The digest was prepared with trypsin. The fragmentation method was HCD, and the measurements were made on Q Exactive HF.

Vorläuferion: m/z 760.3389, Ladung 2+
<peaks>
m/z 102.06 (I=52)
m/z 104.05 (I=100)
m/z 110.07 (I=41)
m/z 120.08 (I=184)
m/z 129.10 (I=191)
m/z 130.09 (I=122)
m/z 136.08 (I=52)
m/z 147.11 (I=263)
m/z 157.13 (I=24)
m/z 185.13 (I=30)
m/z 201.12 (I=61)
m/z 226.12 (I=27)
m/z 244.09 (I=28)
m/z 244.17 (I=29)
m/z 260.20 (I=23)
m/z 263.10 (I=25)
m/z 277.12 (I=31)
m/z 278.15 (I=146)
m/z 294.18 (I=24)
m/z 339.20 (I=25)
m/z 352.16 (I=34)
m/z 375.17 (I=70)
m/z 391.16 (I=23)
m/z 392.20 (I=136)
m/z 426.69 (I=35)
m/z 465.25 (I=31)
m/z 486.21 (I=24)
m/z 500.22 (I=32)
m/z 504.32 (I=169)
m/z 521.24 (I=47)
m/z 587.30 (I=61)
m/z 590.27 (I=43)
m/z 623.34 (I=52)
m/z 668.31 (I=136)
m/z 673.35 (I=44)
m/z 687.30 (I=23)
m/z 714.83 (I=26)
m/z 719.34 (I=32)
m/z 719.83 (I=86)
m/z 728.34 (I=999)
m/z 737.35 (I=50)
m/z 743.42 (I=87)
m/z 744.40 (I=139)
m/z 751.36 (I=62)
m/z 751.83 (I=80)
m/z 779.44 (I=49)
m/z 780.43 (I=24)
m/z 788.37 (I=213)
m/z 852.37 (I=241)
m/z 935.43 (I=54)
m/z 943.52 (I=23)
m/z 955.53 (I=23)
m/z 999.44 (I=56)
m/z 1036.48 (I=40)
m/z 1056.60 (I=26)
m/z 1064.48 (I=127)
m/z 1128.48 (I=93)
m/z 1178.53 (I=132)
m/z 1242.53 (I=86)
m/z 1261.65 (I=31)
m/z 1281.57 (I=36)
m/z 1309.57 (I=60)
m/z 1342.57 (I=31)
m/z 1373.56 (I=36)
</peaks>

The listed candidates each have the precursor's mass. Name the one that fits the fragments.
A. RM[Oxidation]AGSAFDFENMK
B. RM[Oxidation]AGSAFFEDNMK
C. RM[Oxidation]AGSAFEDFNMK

The answer is A. Counting the matched b and y ions gives 14 for A, 8 for B and 8 for C.

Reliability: almost certain
Assigned peaks:
mz,ion
102.06,immonium E
104.05,immonium M
120.08,immonium F
129.10,y1-H2O
130.09,y1-NH3
147.11,y1
278.15,y2
375.17,y3-NH3
391.16,internal-FEN
392.20,y3
426.69,b8++
500.22,b9++
521.24,y4
590.27,b6
668.31,y5
673.35,b7-CH4SO
719.34,b7-H2O
728.34,parent-CH4SO++
737.35,b7
751.83,parent-NH3++
788.37,b8-CH4SO
852.37,b8
935.43,b9-CH4SO
999.44,b9
1064.48,b10-CH4SO
1128.48,b10
1178.53,b11-CH4SO
1242.53,b11
1309.57,b12-CH4SO
1373.56,b12